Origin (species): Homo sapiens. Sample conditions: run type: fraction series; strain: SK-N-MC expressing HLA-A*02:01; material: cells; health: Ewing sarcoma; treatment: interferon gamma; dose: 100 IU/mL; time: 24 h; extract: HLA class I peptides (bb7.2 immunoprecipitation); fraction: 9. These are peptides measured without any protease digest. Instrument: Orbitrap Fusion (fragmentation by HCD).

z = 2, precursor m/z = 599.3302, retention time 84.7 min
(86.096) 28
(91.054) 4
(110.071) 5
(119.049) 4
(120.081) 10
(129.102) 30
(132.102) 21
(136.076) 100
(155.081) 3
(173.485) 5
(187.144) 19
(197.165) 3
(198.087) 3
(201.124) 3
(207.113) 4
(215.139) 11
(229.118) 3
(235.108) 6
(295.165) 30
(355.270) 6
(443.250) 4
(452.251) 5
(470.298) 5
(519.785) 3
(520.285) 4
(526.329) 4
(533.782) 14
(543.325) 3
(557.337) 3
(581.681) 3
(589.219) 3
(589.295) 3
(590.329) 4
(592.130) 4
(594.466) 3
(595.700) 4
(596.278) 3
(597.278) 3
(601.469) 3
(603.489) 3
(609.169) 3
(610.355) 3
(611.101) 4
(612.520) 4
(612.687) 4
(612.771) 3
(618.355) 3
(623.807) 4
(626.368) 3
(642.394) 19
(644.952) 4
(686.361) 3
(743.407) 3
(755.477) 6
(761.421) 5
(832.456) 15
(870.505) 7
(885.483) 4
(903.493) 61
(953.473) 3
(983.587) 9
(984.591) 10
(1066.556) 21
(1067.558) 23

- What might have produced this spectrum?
  - KLIDFGSAAYL (secure)

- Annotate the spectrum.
  132.102: y1, 295.165: y2, 355.270: b3, 470.298: b4, 761.421: b7, 832.456: b8, 903.493: b9, 452.251: b9++, 1066.556: b10, 533.782: b10++, 743.407: b7-H2O, 885.483: b9-H2O, 443.250: b9-H2O++, 590.329: p-H2O++, 201.124: internal ID-CO, 207.113: internal AY-CO, 229.118: internal ID, 235.108: internal AY, 86.096: Imm-L/I, 120.081: Imm-F, 136.076: Imm-Y, 1067.558: b10 isotope
Likely co-fragmented peptide: TIIDLPGITRV (2+), giving 215.139: b2, 642.394: y6, 755.477: y7, 870.505: y8, 983.587: y9